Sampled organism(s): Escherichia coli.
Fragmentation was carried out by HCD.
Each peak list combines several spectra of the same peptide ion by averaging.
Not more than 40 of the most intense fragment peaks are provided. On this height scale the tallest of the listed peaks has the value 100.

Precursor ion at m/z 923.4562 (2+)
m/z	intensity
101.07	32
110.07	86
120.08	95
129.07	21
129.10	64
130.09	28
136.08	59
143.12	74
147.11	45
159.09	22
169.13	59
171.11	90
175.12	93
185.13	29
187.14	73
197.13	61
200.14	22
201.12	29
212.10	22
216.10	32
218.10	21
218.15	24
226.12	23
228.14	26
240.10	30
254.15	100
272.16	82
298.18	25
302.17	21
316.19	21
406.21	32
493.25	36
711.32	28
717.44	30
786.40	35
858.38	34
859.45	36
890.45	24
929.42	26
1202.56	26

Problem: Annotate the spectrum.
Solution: 254.15 b3-H2O | 120.08 Imm-F | 171.11 b2 | 272.16 b3 | 143.12 a2 | 129.10 y1-H2O | 147.11 y1 | 493.25 y5 | 858.38 y7 | 406.21 y4 | 201.12 y2-NH3 | 130.09 y1-NH3 | 711.32 y6 | 929.42 y8 | 1202.56 y11 | 298.18 internal TIT-H2O | 218.15 y2 | 159.09 Imm-W | 200.14 y2-H2O | 316.19 internal TIT | 302.17 internal ITS

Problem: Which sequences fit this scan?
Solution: GITITSAATTAFW(+31.99)SGMAK [0.99]